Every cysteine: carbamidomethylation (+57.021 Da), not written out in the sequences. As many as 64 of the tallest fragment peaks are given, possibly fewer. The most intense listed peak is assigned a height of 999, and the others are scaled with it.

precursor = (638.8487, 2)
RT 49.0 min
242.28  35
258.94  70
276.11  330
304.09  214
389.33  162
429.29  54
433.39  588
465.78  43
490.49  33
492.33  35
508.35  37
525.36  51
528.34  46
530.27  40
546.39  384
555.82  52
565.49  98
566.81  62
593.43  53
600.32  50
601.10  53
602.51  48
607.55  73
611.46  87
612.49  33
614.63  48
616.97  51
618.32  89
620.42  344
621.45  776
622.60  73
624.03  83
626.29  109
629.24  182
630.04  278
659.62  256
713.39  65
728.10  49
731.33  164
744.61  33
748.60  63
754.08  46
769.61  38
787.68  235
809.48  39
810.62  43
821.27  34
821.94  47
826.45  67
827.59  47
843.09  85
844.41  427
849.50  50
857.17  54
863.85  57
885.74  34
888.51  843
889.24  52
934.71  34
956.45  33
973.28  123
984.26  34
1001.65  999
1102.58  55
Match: FQITQLIEER, 0.99
Modified residues: none; Precursor mass error: +0.4 ppm; Explained intensity: 61%; Bonds covered: 9 of 9; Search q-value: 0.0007; From protein: Peptide hydrolase (HYQ45_011599, A0A8I2ZFK3); Protein positions: 235-244; Precursor neutral mass: 1275.683 Da; Cleavage: one end was not made by the enzyme; Order not shown by the fragments: none
Identified fragments:
242.28  35 = unknown
258.94  70 = unknown
276.11  330 = b2
304.09  214 = y2
389.33  162 = b3
429.29  54 = unknown
433.39  588 = y3
465.78  43 = unknown
490.49  33 = b4
492.33  35 = unknown
508.35  37 = unknown
525.36  51 = unknown
528.34  46 = y4-18
530.27  40 = unknown
546.39  384 = y4
555.82  52 = unknown
565.49  98 = y9^2
566.81  62 = unknown
593.43  53 = unknown
600.32  50 = b5-18
601.10  53 = unknown
602.51  48 = unknown
607.55  73 = unknown
611.46  87 = unknown
612.49  33 = unknown
614.63  48 = unknown
616.97  51 = unknown
618.32  89 = b5
620.42  344 = unknown
621.45  776 = unknown
622.60  73 = unknown
624.03  83 = unknown
626.29  109 = unknown
629.24  182 = unknown
630.04  278 = precursor-18^2
659.62  256 = y5
713.39  65 = b6-18
728.10  49 = unknown
731.33  164 = b6
744.61  33 = unknown
748.60  63 = unknown
754.08  46 = unknown
769.61  38 = unknown
787.68  235 = y6
809.48  39 = unknown
810.62  43 = unknown
821.27  34 = unknown
821.94  47 = unknown
826.45  67 = b7-18
827.59  47 = unknown
843.09  85 = unknown
844.41  427 = b7
849.50  50 = unknown
857.17  54 = unknown
863.85  57 = unknown
885.74  34 = unknown
888.51  843 = y7
889.24  52 = unknown
934.71  34 = unknown
956.45  33 = b8-17
973.28  123 = unknown
984.26  34 = unknown
1001.65  999 = y8
1102.58  55 = b9

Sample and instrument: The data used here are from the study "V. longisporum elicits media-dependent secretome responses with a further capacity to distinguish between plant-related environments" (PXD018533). The analysed material came from Verticillium longisporum. The sample: strain: Vl43; material: culture supernatant (exoproteome); medium: simulated xylem medium; time: 4 days in test medium after 4 days pre-culture. For digestion, trypsin was used. The fragmentation method was CID, and the measurements were made on LTQ Orbitrap Velos. Expect fragment mass errors of up to 0.5 m/z.